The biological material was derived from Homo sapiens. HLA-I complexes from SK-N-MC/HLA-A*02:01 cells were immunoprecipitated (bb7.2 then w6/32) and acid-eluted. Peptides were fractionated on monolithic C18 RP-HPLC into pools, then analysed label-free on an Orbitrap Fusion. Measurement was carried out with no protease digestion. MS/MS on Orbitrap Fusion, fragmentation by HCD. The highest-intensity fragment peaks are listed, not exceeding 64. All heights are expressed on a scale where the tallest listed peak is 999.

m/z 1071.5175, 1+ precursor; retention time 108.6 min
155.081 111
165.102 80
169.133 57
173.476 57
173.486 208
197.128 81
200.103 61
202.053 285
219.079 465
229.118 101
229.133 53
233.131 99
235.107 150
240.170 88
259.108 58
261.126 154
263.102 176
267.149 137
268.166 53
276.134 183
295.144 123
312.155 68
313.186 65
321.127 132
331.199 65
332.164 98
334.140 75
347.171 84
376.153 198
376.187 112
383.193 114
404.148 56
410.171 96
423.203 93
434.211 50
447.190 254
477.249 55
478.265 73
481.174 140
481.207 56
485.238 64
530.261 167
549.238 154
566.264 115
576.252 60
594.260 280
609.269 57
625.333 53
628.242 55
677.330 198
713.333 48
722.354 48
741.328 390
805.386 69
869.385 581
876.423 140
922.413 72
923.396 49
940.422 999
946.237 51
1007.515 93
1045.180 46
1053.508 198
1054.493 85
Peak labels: b(2)-CH4SO 155.081; QA internal 200.103; b(2) 219.079; LD internal 229.118; M[+15.9949]L-CO internal 233.131; DF-CO internal 235.107; M[+15.9949]L internal 261.126; DF internal 263.102; FF-CO internal 267.149; b(3)-CH4SO 268.166; FQ internal 276.134; FF internal 295.144; y(3)-H2O 313.186; y(3) 331.199; b(3) 332.164; FQA internal 347.171; M[+15.9949]LD internal 376.153; LDF internal 376.187; b(4)-CH4SO 383.193; DFF internal 410.171; FFQ internal 423.203; b(4) 447.190; y(4) 478.265; b(5)-CH4SO 530.261; a(5) 566.264; b(5)-H2O 576.252; b(5) 594.260; y(5) 625.333; b(6)-CH4SO 677.330; a(6) 713.333; y(6)-H2O 722.354; b(6) 741.328; b(7)-CH4SO 805.386; b(7) 869.385; b(8)-CH4SO 876.423; b(8)-H2O 922.413; b(8)-NH3 923.396; b(8) 940.422; p-CH4SO 1007.515; p-H2O 1053.508; p-NH3 1054.493
Potential peptides: {"AM[+15.9949]LDFFQAL": 0.99}
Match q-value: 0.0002; Source protein: Cullin-associated NEDD8-dissociated protein 1 (CAND1, Q86VP6); Residues: 754-762; Taxon: Homo sapiens; Measured neutral mass: 1070.510 Da